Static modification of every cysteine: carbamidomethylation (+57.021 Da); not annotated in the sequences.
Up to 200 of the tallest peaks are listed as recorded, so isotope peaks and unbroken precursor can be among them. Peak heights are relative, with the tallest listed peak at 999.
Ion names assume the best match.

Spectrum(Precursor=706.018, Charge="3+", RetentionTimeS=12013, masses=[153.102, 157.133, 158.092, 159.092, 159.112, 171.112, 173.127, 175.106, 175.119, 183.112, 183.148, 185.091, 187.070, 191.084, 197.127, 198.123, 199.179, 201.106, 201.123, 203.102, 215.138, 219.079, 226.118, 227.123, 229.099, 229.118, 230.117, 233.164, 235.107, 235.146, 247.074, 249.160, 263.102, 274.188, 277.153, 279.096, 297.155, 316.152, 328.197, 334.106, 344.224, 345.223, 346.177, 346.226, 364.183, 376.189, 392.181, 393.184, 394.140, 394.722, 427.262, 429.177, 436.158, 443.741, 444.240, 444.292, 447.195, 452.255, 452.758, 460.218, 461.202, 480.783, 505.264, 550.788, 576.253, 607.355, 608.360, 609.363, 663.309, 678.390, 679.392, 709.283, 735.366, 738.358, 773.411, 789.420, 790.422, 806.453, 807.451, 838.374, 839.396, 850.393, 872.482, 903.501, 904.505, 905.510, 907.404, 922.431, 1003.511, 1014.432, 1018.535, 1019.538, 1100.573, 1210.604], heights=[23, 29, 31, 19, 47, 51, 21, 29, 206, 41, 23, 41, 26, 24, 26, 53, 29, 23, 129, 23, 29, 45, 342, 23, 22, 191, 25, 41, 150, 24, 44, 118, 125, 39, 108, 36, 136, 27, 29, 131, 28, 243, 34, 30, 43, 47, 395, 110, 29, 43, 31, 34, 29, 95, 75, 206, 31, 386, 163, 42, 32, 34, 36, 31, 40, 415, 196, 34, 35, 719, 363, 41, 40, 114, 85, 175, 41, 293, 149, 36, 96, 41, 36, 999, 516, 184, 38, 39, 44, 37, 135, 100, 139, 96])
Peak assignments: 175.119: y1 +R | 345.223: y3 +GL | 444.292: y4 +V | 607.355: y5 +Y | 678.390: y6 +A | 806.453: y7 +Q | 903.501: y8 +P | 452.255: y8²⁺ | 1018.535: y9 +D | 229.118: b2 +LD | 392.181: b3 +Y | 505.264: b4 +L | 158.092: y1-NH3 | 328.197: y3-NH3 | 427.262: y4-NH3 | 789.420: y7-NH3 | 443.741: y8-NH3²⁺ | 201.123: a2 | 364.183: a3 | 171.112: int. GL | 191.084: int. SM-CO | 198.123: int. PQ-CO | 219.079: int. SM | 226.118: int. PQ | 235.107: int. AY | 247.074: int. MD | 249.160: int. YL-CO | 263.102: int. DF | 277.153: int. YL | 279.096: int. DY | 297.155: int. PQA | 334.106: int. SMD | 376.189: int. DFL | 394.140: int. MDF | 460.218: int. PQAY | 227.123: int. PQ M+1 | 346.226: y3 M+1 | 393.184: b3 M+1 | 444.240: y8-NH3²⁺ M+1 | 452.758: y8²⁺ M+1 | 608.360: y5 M+1 | 609.363: y5 M+2 | 679.392: y6 M+1 | 790.422: y7-NH3 M+1 | 807.451: y7 M+1 | 904.505: y8 M+1 | 905.510: y8 M+2 | 1019.538: y9 M+1
Best hit: LDYLSMDFLDPQAYVGLR, probability 99%
Mods: none | Explained intensity: 82% | Cleavages seen: 11 of 17 | Protein match: Glucose-6-phosphate 1-dehydrogenase (zwf, O68282) | Protein's organism: Pseudomonas aeruginosa | Observed mass: 2115.032 Da

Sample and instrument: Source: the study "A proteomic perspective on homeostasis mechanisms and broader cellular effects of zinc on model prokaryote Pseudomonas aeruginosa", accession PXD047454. Sample origin: Pseudomonas aeruginosa PAO1. Proteins were proteolysed with trypsin. Instrument: Q Exactive.